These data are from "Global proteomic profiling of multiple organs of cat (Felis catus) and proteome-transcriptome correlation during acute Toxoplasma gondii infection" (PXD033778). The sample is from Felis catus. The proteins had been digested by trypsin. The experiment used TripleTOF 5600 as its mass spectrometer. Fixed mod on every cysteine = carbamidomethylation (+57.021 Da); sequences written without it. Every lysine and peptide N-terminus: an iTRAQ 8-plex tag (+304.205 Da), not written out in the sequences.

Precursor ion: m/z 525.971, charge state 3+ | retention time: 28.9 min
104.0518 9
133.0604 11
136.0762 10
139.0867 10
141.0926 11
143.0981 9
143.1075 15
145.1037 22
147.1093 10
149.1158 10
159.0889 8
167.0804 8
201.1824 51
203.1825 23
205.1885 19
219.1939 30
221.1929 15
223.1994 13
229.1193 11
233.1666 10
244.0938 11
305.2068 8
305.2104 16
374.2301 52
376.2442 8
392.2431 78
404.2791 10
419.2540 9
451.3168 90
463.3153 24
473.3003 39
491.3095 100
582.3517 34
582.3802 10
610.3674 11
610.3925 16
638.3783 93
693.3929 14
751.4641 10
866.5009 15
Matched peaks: 104.0518 (imm. M), 229.1193 (internal-LD), 244.0938 (internal-DQ), 305.2104 (whole tag), 392.2431 (b1), 451.3168 (y1), 463.3153 (a2), 473.3003 (b2-H2O), 491.3095 (b2), 582.3517 (y2), 610.3925 (a3), 638.3783 (b3), 693.3929 (y3-NH3), 751.4641 (b4), 866.5009 (b5)
Match: SVFLDQMK
Posterior probability: 99%
Other possibilities: none in contention
Modifications: only the fixed ones
Chemical formula: C57[13C]14H118N16[15N]2O19S
Calculated monoisotopic mass: 1574.8952 Da
Share of listed intensity explained: 59%
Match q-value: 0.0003
Protein's organism: Felis catus
Observed mass: 1574.891 Da
Order not fixed by the main ion series: none